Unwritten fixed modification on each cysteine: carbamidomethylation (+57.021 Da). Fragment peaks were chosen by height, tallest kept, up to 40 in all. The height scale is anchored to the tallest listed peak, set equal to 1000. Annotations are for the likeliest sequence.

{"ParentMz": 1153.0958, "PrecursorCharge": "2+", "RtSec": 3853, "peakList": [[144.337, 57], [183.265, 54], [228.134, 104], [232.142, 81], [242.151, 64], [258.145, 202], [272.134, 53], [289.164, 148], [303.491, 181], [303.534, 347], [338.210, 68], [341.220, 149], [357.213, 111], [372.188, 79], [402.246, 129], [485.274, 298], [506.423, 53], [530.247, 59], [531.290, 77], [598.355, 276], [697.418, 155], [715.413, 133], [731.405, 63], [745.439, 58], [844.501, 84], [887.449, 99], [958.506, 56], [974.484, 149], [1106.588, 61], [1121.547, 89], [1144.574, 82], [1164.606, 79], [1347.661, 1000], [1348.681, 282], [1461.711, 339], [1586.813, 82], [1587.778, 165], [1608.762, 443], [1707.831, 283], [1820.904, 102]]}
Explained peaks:
232.142 → y2 +GR
289.164 → y3 +G
402.246 → y4 +L
531.290 → y5 +E
715.413 → y7 +AL
887.449 → y9 +GD
974.484 → y10 +S
1121.547 → y11 +F
1347.661 → y13 +PE
1461.711 → y14 +N
1608.762 → y15 +F
1707.831 → y16 +V
1820.904 → y17 +I
258.145 → b3 +SGI
357.213 → b4 +V
485.274 → b5 +Q
598.355 → b6 +I
697.418 → b7 +V
844.501 → b8 +F
272.134 → y3-NH3
1144.574 → parent-NH3++
228.134 → VQ internal
242.151 → QI internal
341.220 → IVQ internal
Possible peptides: {"SGIVQIVFNPEFSGDALELGGR": "near certain, 99%"}
Chemical formula: C103H161N27O33
Precursor mass error: +0.9 ppm
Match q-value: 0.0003
Precursor neutral mass: 2304.177 Da
Order not shown by the fragments: S1-I3, P10-E11, G14-D15, A16-L17, G21-R22

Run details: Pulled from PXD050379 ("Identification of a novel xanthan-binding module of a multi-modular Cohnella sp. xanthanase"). Source species: Cohnella sp. Sample details: strain: 56 VKM B-36720; genome: JAZDQE000000000; material: culture supernatant (secretome); extract: in-gel tryptic digest. Digest: trypsin. Tandem mass spectra were obtained on Q Exactive HF by means of HCD fragmentation.